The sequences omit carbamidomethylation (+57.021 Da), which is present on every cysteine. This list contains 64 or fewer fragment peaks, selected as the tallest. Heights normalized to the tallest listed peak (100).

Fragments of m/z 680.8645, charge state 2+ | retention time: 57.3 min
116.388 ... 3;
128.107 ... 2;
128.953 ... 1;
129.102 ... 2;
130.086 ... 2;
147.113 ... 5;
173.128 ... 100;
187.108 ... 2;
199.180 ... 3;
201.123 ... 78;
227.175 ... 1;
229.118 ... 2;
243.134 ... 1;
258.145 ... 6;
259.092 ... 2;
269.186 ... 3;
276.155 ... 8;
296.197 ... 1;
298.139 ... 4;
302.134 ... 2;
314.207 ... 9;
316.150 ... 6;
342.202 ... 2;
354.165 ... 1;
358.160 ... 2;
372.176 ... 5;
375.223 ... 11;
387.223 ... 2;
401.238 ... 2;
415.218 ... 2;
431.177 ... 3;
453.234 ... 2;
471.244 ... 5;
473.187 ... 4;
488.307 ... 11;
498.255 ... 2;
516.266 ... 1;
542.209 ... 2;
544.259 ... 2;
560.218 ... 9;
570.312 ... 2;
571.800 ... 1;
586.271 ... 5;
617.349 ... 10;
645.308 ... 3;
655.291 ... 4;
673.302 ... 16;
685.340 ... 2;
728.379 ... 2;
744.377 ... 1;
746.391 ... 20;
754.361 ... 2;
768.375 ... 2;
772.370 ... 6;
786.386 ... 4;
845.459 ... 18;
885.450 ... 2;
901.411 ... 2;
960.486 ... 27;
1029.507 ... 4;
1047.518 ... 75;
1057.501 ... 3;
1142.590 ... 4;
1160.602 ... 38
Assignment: SLLSDVEELVEK
Confidence in the match: very high
Mods: none
Chemical formula: C59H101N13O23
Monoisotopic mass: 1359.7133 Da
Mass error: +0.8 ppm
Intensity explained: 86%
Bond coverage: 10 of 11
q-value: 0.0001
From protein: Laminin subunit alpha-4 (LAMA4, Q16363)
Organism: Homo sapiens
Order taken from the database: S1-L2
Assignments: a2 at 173.128 | b2 at 201.123 | y9 at 1047.518 | y10 at 1160.602 | y8 at 960.486 | y6 at 746.391 | y7 at 845.459 | y3 at 375.223 | y4 at 488.307 | y5 at 617.349 | b3 at 314.207 | y2 at 276.155 | int. LSD at 316.150 | y2-H2O at 258.145 | y1 at 147.113 | int. EEL at 372.176 | int. VEEL at 471.244 | int. LSD-H2O at 298.139 | int. DVEE at 473.187 | y10-H2O at 1142.590 | y9-H2O at 1029.507 | int. SDVE at 431.177 | int. LL-CO at 199.180 | b5-H2O at 498.255 | int. EE at 259.092 | int. VEE at 358.160 | y6-H2O at 728.379 | int. VE at 229.118 | y1-H2O at 129.102 | int. SDV at 302.134 | int. LSDV at 415.218 | y1-NH3 at 130.086 | int. ELV at 342.202 | b4 at 401.238 | b3-H2O at 296.197 | b5 at 516.266 | int. LL at 227.175 | int. EL at 243.134 | y10-H2O²⁺ at 571.800 | b7 at 744.377 | int. EEL-H2O at 354.165

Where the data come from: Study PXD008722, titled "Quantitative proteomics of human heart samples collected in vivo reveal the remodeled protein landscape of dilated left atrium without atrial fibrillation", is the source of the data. The sample derives from Homo sapiens. Sample details: material: right atrium biopsy; clinical group: mitral valve regurgitation; fraction: 12. The protease here was trypsin. Instrument = Q Exactive; fragmentation = HCD.